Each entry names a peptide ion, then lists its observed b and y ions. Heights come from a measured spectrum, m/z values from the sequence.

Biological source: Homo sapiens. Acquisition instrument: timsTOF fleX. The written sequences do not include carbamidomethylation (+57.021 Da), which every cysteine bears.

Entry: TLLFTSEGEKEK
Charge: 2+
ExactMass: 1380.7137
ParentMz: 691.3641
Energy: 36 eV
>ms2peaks
1235.615: 50 = b11
1167.589: 48 = y10
1054.505: 100 = y9
907.437: 44 = y8
806.389: 81 = y7
$$$$

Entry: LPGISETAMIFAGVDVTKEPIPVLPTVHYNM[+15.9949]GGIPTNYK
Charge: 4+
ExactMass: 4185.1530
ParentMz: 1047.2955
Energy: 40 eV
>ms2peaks
1457.293: 96 = b28++
1388.764: 93 = b27++
1183.637: 45 = b23++
1009.014: 93 = y18++
996.482: 39 = y9
980.508: 100 = b19++
$$$$

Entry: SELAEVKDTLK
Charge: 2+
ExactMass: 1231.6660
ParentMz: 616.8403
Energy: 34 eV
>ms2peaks
1016.599: 100 = y9
973.484: 76 = b9
903.515: 93 = y8
832.477: 22 = y7
757.409: 40 = b7
$$$$

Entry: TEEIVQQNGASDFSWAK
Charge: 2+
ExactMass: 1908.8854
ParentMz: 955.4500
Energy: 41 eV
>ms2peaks
1210.549: 62 = y11
1157.543: 79 = b11
1082.490: 70 = y10
1070.511: 19 = b10
968.447: 19 = y9
942.453: 100 = b8
911.426: 17 = y8
840.389: 92 = y7
$$$$

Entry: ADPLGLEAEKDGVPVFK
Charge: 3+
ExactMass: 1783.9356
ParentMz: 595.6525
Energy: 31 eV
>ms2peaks
1218.636: 10 = y11
1089.594: 63 = y10
1024.531: 21 = b10
1018.557: 100 = y9
896.436: 29 = b9
889.514: 12 = y8
857.457: 89 = y16++
761.419: 11 = y7
751.417: 25 = y14++
648.328: 17 = b13++
$$$$

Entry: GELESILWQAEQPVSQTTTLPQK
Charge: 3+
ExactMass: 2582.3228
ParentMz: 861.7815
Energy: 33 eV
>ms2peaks
1199.663: 73 = y11
1127.573: 39 = b10
1102.610: 13 = y10
1078.073: 100 = y19++
1056.536: 49 = b9
1034.557: 27 = y18++
1003.542: 48 = y9
978.015: 46 = y17++
928.477: 35 = b8
921.473: 15 = y16++
916.510: 41 = y8
828.434: 82 = y15++
788.451: 13 = y7
$$$$